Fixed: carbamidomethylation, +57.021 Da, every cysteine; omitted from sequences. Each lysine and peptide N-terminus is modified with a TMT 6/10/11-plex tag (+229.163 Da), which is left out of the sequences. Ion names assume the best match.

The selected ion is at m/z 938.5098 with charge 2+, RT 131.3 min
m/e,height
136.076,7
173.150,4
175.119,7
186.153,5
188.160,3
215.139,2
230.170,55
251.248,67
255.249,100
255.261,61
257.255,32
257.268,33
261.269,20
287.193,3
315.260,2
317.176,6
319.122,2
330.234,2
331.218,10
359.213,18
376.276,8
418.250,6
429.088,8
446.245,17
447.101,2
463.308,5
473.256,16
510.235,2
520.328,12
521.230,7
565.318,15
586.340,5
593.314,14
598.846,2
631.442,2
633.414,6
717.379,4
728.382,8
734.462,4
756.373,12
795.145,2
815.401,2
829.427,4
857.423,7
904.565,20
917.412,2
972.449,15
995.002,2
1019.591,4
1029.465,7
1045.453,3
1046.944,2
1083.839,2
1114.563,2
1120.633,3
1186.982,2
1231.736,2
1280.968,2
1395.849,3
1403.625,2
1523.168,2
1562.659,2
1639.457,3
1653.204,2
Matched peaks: 136.076 is immonium Y; 230.170 is intact tag; 331.218 is a1; 359.213 is b1; 376.276 is y1; 418.250 is a2; 446.245 is b2; 463.308 is y2; 520.328 is y3; 565.318 is a3; 593.314 is b3; 633.414 is y4; 728.382 is a4; 734.462 is y5; 756.373 is b4; 829.427 is a5; 857.423 is b5; 904.565 is y7; 972.449 is b6; 1019.591 is y8; 1029.465 is b7; 1120.633 is y9
Peptide: ESFYTN(+0.98)GLTLGSK (0.99)
Mods: deamidation on N6; Elemental formula: C79[13C]8H136N16[15N]2O27; Error: +1.0 ppm; Matched intensity: 37%; Measured neutral mass: 1875.005 Da; Residues the ladder does not order: none

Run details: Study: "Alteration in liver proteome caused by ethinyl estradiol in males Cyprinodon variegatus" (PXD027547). The sample was taken from Cyprinodon variegatus. Digestion: trypsin. Instrument for these spectra: LTQ Orbitrap Elite.